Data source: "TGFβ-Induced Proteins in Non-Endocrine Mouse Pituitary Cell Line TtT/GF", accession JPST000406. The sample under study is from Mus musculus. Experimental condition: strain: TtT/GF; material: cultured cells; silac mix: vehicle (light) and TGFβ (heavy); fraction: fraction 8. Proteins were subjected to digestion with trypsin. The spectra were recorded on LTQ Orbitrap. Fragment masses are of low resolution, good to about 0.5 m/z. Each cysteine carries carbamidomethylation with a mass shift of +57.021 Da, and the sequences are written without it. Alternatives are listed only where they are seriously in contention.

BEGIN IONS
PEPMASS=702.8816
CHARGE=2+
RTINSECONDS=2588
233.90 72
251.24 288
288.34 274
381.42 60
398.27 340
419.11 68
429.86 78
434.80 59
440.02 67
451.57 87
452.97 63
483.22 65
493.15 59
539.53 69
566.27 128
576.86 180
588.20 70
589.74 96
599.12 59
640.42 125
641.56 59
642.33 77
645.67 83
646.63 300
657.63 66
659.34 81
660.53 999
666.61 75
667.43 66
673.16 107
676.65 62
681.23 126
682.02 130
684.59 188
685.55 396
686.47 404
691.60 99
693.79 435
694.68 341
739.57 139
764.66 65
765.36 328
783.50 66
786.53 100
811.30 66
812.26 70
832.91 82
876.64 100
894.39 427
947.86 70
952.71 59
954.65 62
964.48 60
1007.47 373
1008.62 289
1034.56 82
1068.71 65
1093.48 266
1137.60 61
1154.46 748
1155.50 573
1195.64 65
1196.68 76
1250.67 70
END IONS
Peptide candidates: {"IHFIEAQDLQGK[+6.0201]": "99%"}
Formula: C57[13C]6H99N17O19
Calculated monoisotopic mass: 1403.7504 Da
Explained intensity: 44%
Bonds covered: 7 of 11
Organism: Mus musculus
Precursor neutral mass: 1403.749 Da
Order taken from the database: A6-Q7, D8-Q10, G11-K12
Interpreted peaks: y5 = 566.27 | y7 = 765.36 | y8 = 894.39 | y9 = 1007.47 | y10 = 1154.46 | y11(2+) = 646.63 | b2 = 251.24 | b3 = 398.27 | b5 = 640.42 | b10 = 1195.64 | y10-NH3 = 1137.60 | b4-H2O = 493.15 | a4 = 483.22 | a7 = 811.30 | precursor-H2O(2+) = 693.79 | b5 iso1 = 641.56 | y9 iso1 = 1008.62 | y10 iso1 = 1155.50